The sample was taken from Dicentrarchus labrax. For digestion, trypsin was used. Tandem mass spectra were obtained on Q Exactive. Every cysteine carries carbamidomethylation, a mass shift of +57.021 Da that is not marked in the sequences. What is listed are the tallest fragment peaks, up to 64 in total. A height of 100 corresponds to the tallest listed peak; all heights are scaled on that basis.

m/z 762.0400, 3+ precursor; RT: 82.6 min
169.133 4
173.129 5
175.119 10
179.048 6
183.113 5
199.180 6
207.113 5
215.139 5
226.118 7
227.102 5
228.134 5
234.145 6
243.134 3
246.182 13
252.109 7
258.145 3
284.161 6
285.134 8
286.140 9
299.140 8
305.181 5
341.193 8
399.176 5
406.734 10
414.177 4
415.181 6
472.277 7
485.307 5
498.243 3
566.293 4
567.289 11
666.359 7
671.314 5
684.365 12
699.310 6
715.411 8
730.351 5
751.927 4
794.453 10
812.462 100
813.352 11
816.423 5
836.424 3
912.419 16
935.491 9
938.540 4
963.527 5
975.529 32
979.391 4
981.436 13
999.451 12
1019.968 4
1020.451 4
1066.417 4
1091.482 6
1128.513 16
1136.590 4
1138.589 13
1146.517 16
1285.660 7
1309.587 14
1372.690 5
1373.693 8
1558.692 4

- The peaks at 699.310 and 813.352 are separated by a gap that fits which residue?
  The observed gap, 114.042, agrees with the residue mass of asparagine (N), 114.043.

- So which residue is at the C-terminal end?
  K, that is, lysine.

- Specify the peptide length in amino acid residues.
  Its length is 19 residues.

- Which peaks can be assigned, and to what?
  - 812.46: y(7)
- 975.53: y(8)
- 1128.51: b(10)-18
- 1146.52: b(10)
- 912.42: b(8)
- 1309.59: b(11)
- 981.44: b(9)-18
- 246.18: y(2)
- 1138.59: y(9)
- 999.45: b(9)
- 813.35: b(7)
- 567.29: PSRPE internal
- 406.73: y(7)^2+
- 794.45: y(7)-18
- 286.14: b(3)
- 341.19: PSR internal
- 285.13: FH internal
- 715.41: y(6)
- 1373.69: y(11) iso1
- 1285.66: y(10)
- 472.28: y(4)
- 252.11: HN internal
- 666.36: PSRPEV internal
- 415.18: b(4)
- 699.31: b(6)
- 215.14: IE-28 internal
- 1372.69: y(11)
- 671.31: a(6)
- 227.10: PE internal
- 399.18: FHN internal
- 1019.97: b(17)^2+
- 414.18: EFH internal
- 243.13: IE internal
- 258.15: a(3)
- 498.24: FHNV internal

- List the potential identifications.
  GDIEFHNVSFYYPSRPEVK
Estimated confidence: 99%
Competing matches: -

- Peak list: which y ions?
  y2, y4, y6, y7, y8, y9, y10 and y11.

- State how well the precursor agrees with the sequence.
  With a calculated m/z of 762.0393, the error comes to +0.9 ppm.